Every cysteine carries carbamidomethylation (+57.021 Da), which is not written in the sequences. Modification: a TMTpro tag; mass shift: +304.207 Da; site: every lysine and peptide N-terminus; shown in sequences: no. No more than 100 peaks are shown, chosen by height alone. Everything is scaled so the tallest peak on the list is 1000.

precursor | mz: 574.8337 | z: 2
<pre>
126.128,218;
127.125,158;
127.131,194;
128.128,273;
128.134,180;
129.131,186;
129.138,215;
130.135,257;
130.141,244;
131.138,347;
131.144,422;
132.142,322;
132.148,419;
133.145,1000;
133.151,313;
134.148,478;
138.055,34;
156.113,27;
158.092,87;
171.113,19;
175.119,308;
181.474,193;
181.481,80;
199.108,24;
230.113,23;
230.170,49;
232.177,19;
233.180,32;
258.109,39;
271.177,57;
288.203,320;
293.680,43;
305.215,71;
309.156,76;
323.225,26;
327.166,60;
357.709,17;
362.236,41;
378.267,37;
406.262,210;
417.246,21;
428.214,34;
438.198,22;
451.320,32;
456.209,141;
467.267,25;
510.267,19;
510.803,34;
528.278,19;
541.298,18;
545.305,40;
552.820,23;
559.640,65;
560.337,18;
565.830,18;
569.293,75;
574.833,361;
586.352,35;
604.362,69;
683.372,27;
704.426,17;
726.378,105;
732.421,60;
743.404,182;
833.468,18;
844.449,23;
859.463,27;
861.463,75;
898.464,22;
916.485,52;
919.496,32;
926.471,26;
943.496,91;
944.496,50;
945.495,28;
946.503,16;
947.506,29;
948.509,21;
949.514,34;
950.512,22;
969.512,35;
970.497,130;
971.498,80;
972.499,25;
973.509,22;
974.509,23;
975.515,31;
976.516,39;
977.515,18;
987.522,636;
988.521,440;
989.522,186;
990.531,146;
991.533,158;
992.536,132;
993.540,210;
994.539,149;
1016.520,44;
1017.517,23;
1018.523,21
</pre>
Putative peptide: TPTQELR
Chance of being right: 95%
Elemental formula: C43[13C]7H86N12[15N]2O16
Explained intensity: 66%
Cleavages seen: 5 of 6
Taxon: Mus musculus
Measured neutral mass: 1147.653 Da
Matched peaks:
133.15,tag reporter
134.15,tag reporter
131.14,tag reporter
132.15,tag reporter
574.83,prec²⁺
131.14,tag reporter
132.14,tag reporter
288.20,y2
133.15,tag reporter
175.12,y1
128.13,tag reporter
130.14,tag reporter
130.14,tag reporter
126.13,tag reporter
129.14,tag reporter
406.26,b1
127.13,tag reporter
129.13,tag reporter
743.40,y6
128.13,tag reporter
127.13,tag reporter
456.21,PTQE internal
726.38,y6-NH3
158.09,y1-NH3
309.16,PTQ-H2O internal
861.46,b5
569.29,PTQEL internal
305.22,cleaved tag
604.36,b3
327.17,PTQ internal
732.42,b4
271.18,y2-NH3
545.31,y4
378.27,a1
586.35,b3-H2O
417.25,y3
528.28,y4-NH3
833.47,a5
565.83,prec-H2O²⁺
704.43,a4

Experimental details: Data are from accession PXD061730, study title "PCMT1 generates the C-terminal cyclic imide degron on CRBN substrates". Species listed for the study: Homo sapiens and Mus musculus. The proteins were cleaved with trypsin. Note that the data were acquired on Orbitrap Eclipse with HCD fragmentation.